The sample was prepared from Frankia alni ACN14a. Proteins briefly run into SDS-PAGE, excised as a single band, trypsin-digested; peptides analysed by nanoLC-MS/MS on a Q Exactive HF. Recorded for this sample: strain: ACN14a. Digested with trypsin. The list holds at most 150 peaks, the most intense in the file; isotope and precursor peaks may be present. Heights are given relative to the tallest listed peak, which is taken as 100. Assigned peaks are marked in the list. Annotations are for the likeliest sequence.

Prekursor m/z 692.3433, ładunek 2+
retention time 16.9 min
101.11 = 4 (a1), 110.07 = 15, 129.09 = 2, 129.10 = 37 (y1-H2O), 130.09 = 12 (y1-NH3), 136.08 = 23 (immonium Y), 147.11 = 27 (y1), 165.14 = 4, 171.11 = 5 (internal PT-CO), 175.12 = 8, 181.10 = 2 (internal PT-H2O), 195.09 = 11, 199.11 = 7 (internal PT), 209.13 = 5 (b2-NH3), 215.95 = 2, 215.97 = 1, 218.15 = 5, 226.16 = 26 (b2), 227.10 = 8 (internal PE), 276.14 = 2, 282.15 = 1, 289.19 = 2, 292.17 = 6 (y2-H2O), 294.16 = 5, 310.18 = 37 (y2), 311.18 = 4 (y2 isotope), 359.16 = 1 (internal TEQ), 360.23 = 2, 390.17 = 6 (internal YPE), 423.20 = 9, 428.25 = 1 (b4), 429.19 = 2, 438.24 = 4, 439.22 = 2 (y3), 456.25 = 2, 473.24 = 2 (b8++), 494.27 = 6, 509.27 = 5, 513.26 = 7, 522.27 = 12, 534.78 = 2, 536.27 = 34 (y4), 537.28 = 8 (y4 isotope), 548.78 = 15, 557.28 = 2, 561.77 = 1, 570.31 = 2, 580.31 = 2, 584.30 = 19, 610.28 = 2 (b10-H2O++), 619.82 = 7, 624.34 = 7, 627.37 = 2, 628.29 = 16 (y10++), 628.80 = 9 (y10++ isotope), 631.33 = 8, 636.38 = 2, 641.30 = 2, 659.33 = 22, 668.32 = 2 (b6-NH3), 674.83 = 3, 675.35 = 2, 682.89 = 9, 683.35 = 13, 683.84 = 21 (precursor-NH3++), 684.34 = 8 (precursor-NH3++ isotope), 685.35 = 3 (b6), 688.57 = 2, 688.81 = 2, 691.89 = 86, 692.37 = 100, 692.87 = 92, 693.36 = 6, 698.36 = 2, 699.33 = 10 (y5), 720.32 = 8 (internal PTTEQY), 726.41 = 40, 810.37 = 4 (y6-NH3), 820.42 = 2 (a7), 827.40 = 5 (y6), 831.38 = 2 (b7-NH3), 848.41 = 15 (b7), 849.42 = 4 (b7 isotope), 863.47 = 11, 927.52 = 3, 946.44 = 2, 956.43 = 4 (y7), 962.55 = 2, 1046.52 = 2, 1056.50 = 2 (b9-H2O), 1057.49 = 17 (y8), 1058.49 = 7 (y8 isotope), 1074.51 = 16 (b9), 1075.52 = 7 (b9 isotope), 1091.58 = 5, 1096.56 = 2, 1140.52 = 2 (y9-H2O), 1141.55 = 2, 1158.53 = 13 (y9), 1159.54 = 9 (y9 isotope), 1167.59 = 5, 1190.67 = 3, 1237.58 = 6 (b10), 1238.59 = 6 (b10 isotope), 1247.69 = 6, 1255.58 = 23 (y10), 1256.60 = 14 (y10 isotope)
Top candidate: KPTTEQYPEYK
Match confidence: 0.99
Close rivals: none in contention
Mods: none | Elemental formula: C63H94N14O21 | Calculated mass: 1382.6718 Da | Precursor error: +0.2 ppm | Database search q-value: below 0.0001 | Protein: NADH-quinone oxidoreductase subunit I (nuoI, Q0RRW0) | Precursor neutral mass: 1382.672 Da